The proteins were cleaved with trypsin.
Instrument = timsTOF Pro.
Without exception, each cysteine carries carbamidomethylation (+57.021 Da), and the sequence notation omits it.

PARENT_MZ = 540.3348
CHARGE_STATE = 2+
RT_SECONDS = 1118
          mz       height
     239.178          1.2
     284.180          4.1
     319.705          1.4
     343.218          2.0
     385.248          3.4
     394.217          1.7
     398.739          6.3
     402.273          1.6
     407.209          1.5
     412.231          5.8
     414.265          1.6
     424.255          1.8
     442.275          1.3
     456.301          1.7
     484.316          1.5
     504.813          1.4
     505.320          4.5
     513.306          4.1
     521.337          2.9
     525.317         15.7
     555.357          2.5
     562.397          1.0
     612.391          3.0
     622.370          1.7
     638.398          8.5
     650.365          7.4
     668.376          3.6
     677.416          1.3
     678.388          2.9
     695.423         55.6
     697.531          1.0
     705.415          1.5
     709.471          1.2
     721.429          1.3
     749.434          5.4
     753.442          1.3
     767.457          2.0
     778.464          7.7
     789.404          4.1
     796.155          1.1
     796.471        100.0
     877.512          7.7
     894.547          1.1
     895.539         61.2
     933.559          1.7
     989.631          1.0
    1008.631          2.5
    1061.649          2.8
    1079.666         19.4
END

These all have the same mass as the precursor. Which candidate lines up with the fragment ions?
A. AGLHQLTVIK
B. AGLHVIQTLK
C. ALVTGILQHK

(C)
The matched b and y ions number 3 for A, 3 for B and 13 for C.

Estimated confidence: high
Identified fragments:
319.71: y5^2
385.25: b4
398.74: y7^2
412.23: y3
424.26: b5-H2O
504.81: y9^2
525.32: y4
555.36: b6
638.40: y5
678.39: y6-NH3
695.42: y6
778.46: y7-H2O
796.47: y7
895.54: y8
933.56: b9
1008.63: y9
1079.67: precursor